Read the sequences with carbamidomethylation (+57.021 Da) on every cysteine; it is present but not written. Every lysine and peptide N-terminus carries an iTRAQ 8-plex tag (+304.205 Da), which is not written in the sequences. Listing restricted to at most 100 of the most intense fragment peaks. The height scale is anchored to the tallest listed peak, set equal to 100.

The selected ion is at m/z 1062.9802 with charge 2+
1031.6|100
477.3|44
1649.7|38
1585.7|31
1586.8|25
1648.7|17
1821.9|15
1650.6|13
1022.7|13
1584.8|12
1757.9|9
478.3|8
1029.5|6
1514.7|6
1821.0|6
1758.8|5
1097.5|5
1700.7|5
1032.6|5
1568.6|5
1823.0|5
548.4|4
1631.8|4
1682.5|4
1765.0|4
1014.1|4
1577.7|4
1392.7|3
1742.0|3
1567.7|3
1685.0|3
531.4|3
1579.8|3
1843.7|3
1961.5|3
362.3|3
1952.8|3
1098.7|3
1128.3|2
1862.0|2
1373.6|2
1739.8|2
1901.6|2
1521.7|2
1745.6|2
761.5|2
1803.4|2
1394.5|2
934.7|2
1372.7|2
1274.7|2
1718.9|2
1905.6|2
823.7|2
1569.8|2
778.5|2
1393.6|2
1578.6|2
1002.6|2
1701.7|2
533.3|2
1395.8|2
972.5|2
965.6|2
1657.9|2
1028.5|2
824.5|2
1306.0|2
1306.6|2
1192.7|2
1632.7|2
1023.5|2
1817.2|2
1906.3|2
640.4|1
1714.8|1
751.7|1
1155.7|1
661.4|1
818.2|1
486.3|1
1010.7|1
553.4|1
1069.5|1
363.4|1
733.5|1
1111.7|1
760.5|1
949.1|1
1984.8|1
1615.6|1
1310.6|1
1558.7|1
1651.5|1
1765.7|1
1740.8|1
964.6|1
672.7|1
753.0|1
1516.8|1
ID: GN[Deamidated]AGQSNYGFANSTM[Oxidation]ER
Match probability: 98%
Runners-up: none close
Modifications: deamidation on N2 and oxidation on M15 | Molecular formula: C80[13C]7H133N26[15N]O33S | Monoisotopic mass: 2123.9485 Da | Share of listed intensity explained: 24% | Neutral mass: 2123.946 Da | Stretches of unproven order: G4-Q5, S6-N7, G9-A11, N12-M15, E16-R17
Assignments: 1392.7 (y12); 1577.7 (y14); 1648.7 (y15); 362.3 (b1); 477.3 (b2); 548.4 (b3); 934.7 (b7); 1097.5 (b8); 1372.7 (b11); 1821.9 (b15); 1631.8 (y15-NH3); 531.4 (b3-NH3); 478.3 (b2 13C); 1098.7 (b8 13C); 1393.6 (y12 13C); 1578.6 (y14 13C); 1632.7 (y15-NH3 13C); 1823.0 (b15 13C)

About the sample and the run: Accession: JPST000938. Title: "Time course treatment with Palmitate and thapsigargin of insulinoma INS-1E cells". The sample analysed here came from Rattus rattus. Recorded for this sample: material: INS-1E insulinoma cells; strain: INS-1E. The digest was prepared with trypsin. The instrument was LTQ Orbitrap Velos, and the fragmentation method was CID. The fragment scans are low resolution (about ±0.5 m/z).